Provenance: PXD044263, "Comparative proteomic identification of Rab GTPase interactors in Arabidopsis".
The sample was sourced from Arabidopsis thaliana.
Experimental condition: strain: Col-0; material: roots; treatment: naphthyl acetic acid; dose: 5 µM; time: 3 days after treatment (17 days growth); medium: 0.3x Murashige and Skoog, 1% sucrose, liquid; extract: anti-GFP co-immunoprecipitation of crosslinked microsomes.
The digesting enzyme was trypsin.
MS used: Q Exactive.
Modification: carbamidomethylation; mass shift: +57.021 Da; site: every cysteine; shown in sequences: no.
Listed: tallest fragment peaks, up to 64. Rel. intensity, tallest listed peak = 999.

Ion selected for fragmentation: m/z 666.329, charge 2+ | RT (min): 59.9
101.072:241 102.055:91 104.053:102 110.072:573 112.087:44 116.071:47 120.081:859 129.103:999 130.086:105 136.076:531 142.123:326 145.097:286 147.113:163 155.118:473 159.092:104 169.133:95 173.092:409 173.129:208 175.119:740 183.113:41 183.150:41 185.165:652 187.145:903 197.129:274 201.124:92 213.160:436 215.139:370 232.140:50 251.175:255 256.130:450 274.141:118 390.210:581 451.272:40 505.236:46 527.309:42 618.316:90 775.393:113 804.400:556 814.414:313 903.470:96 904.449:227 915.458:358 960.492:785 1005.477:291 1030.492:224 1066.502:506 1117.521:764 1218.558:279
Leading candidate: ITSDTFSEIYR
Posterior probability: 99%
Modifications: none
Formula: C59H90N14O21
Backbone bonds with an ion: 7 of 10
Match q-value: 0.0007
Neutral mass: 1330.643 Da
Ions assigned: a2 = 187.145, immonium F = 120.081, y9 = 1117.521, y1 = 175.119, immonium Y = 136.076, b2 = 215.139, y7 = 915.458, y6 = 814.414, y10 = 1218.558, b2-18 = 197.129, y8 = 1030.492, immonium E = 102.055, immonium R-17 = 112.087, y3 = 451.272